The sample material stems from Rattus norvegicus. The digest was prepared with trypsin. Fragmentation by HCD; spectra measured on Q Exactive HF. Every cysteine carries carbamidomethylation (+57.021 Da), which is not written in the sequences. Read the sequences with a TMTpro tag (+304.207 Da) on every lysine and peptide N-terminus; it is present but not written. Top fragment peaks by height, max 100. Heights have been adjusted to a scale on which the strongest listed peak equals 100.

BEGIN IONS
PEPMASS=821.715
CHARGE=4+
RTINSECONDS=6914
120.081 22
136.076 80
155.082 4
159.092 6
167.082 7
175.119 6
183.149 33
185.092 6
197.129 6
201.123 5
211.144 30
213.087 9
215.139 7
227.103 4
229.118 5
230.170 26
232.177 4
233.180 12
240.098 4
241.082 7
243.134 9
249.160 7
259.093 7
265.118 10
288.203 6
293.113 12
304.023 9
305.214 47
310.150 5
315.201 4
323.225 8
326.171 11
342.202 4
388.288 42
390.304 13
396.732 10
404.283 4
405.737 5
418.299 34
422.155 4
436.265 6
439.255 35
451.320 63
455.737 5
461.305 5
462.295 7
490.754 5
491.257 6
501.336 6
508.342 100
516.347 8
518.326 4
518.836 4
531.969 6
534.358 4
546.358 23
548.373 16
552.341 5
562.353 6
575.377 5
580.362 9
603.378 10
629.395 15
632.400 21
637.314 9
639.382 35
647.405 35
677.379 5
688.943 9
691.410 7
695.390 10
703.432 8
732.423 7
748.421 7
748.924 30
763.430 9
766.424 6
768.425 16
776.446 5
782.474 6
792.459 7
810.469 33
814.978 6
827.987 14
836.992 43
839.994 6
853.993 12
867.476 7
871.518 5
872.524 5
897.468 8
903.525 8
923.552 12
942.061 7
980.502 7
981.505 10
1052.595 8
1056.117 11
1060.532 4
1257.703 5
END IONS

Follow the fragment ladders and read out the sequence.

From precursor m/z 821.715 and charge 4+, the neutral mass comes to 3282.831 Da.

We read the y series from the C-terminus, starting from water plus a proton (19.018):
y1 451.320: +432.302 = K(+304.21)
y2 508.342: +57.022 = G
y3 639.382: +131.040 = M
y4 768.425: +129.043 = E
y5 897.468: +129.043 = E
y6 1060.532: +163.064 = Y
Going from the last y ion to the whole peptide (MH+): 2223.31 = a stretch that the mass alone does not identify

b-ion series, N-terminus onward, starting at 1.007 (a proton):
b1 418.299: +417.292 = L/I with the terminal +304.21
b2 546.358: +128.059 = Q
b3 647.405: +101.047 = T
b4 810.469: +163.064 = Y
b5 923.552: +113.083 = L/I
b6 1052.595: +129.043 = E

Given the precursor mass, the b ion at 1052.595 and the y ion at 1060.532 break bonds that are 1171.72 apart: a stretch that the mass alone does not identify

What the steps support is LQTYLE[1171.72]YEEMGK; they leave the rest open. L = Leu or Ile.

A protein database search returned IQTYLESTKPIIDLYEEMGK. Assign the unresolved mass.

1171.72 Da is STK[TMTpro]PIIDL, whose residues add up to 1171.714.
Calculated mass 3282.824 Da; observed 3282.831 Da.

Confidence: 0.99
Assigned peaks: 451.320: y1 | 508.342: y2 | 639.382: y3 | 768.425: y4 | 897.468: y5 | 1060.532: y6 | 418.299: b1 | 546.358: b2 | 647.405: b3 | 810.469: b4 | 923.552: b5 | 1052.595: b6 | 836.992: b9^2 | 942.061: b11^2 | 1056.117: b13^2 | 629.395: b3-18 | 792.459: b4-18 | 827.987: b9-18^2 | 390.304: a1 | 782.474: a4 | 183.149: int PI-28 | 201.123: int ID-28 | 211.144: int PI | 215.139: int LE-28 | 229.118: int ID | 241.082: int EE-18 | 243.134: int LE | 259.093: int EE | 265.118: int TY | 293.113: int YE | 342.202: int IID | 422.155: int YEE | 439.255: int PIID | 516.347: int TK-18 | 534.358: int TK | 552.341: int PIIDL | 136.076: Y immonium | 305.214: tag ion